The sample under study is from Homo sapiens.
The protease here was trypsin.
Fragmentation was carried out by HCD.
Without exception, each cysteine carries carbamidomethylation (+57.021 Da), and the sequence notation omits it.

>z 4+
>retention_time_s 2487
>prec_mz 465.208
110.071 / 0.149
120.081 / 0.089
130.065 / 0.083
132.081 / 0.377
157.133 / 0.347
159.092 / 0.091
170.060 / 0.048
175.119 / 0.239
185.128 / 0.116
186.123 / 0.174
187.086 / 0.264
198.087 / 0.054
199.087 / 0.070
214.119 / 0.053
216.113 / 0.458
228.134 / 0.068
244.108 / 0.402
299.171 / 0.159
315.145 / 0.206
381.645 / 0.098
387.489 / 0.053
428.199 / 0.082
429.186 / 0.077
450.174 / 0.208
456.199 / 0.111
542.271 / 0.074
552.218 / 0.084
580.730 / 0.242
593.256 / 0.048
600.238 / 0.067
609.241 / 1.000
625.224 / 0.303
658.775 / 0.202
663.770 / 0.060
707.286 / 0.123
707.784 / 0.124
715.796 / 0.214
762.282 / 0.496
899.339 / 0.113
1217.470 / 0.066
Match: GWAINVGGGFHHCSSDR(+0.98) (confident, 99%)
Modified residues: citrullination on R17; Theoretical neutral mass: 1856.8013 Da; Matched intensity: 79%; Cleavages seen: 10 of 16; Protein: Histone deacetylase 11 (HDAC11, Q96DB2); Position in protein: 132-148; Taxon: Homo sapiens
Marked peaks: {"immonium H": 110.071, "immonium F": 120.081, "int AI-CO": 157.133, "immonium W": 159.092, "int AI": 185.128, "int NV-CO": 186.123, "int NV": 214.119, "a2": 216.113, "int IN": 228.134, "b2": 244.108, "int AIN": 299.171, "b3": 315.145, "y6++": 381.645, "y10+++": 387.489, "y7++": 450.174, "b5": 542.271, "y9++": 552.218, "y10++": 580.730, "y11-H2O++": 600.238, "y11++": 609.241, "y5": 625.224, "y12++": 658.775, "y13-NH3++": 707.286, "y13-NH3++ isotope": 707.784, "y13++": 715.796, "y6": 762.282, "y7": 899.339, "y11": 1217.470}